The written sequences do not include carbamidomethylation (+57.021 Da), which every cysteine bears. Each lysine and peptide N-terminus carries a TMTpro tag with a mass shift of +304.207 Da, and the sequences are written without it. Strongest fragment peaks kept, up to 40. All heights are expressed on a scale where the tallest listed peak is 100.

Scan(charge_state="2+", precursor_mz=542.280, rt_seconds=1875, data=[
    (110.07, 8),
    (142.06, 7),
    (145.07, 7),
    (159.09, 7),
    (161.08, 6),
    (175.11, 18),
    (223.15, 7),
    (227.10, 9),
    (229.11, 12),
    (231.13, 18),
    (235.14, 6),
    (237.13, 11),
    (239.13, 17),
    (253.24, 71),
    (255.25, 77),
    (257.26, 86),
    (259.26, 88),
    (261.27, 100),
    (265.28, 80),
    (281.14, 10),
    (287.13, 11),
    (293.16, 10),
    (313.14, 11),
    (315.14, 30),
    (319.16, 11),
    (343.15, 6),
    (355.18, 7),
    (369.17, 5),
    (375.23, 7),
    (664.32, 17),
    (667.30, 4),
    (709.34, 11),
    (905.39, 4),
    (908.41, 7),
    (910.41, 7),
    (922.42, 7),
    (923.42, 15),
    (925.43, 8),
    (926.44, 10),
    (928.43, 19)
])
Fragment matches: 375.23 [y(3)], 664.32 [y(6)], 709.34 [b(4)]
Shortlist: {"DSSDISR": "85%", "other": "15%"}
Monoisotopic mass: 1082.5529 Da | Share of listed intensity explained: 4% | Order not shown by the fragments: S2-D4, I5-R7

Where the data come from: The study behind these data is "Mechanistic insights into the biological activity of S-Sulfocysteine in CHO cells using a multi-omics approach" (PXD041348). This sample is of Cricetulus griseus origin. Sample conditions: run type: fraction series; strain: CHO-K1 GS; material: cells; extract: tryptic peptides, high pH reversed-phase fraction; fraction: fraction 1. The proteins underwent trypsin digestion. The spectra were recorded on timsTOF Pro.